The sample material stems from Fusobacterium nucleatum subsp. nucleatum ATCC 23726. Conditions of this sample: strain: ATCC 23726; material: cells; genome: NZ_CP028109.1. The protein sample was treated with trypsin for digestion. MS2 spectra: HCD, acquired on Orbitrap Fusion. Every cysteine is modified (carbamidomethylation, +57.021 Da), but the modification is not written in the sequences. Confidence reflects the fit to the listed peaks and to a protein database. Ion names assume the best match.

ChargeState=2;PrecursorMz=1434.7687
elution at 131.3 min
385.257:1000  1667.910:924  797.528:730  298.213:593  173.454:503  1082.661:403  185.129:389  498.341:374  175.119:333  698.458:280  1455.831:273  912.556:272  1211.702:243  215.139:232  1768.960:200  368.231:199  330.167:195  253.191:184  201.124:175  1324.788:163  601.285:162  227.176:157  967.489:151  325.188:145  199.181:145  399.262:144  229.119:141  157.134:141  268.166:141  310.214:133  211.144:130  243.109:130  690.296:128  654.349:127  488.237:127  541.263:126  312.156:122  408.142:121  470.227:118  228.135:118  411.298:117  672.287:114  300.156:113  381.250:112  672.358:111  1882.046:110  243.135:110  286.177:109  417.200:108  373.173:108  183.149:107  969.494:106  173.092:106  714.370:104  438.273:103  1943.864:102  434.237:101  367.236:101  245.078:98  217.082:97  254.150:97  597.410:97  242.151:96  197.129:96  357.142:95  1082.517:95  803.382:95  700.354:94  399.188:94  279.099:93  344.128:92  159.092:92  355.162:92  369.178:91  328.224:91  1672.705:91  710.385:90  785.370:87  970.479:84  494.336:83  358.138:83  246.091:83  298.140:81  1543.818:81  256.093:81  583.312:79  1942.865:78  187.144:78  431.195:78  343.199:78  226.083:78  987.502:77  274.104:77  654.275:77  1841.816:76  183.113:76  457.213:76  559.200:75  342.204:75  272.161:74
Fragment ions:
y1: 175.119
y3: 385.257
y4: 498.341
y5: 597.410
y6: 698.458
y7: 797.528
y8: 912.556
y10: 1082.661
y11: 1211.702
y12: 1324.788
y13: 1455.831
y15: 1667.910
y16: 1768.960
y17: 1882.046
b2: 185.129
b3: 298.213
b4: 411.298
b10: 987.502
y3-NH3: 368.231
b5-H2O: 494.336
b10-H2O: 969.494
a2: 157.134
internal-VT-H2O: 183.113
internal-IP-CO: 183.149
internal-LT-CO: 187.144
internal-LT-H2O: 197.129
internal-IL-CO: 199.181
internal-VT: 201.124
internal-IP: 211.144
internal-LT: 215.139
internal-TD: 217.082
internal-IL: 227.176
internal-DL: 229.119
internal-IE: 243.135
internal-DSA-H2O: 256.093
internal-DSA: 274.104
internal-IEG: 300.156
internal-VIP: 310.214
internal-LTD-H2O: 312.156
internal-ILT: 328.224
internal-LTD: 330.167
internal-PDM: 344.128
internal-AILT: 399.262
internal-LTDS: 417.200
internal-MIEG: 431.195
internal-PDMI: 457.213
Ranking:
  IAILTDSASDLTPDMIEGLDVTVIPIR (confidence 0.50)
  IAILTDSASDITPDMIEGLDVTVIPIR (confidence 0.50)
Leucine and isoleucine cannot be told apart here.
Measured neutral mass: 2867.523 Da
Likely interfering peptide: VGDTVEVLITGLSEEEDDQEYITASR [z=2] - b4 373.173, y4 434.237, b6 601.285, b7 700.354, y6 710.385, y8 967.489, y9 1082.517, y16 1841.816, y17 1942.865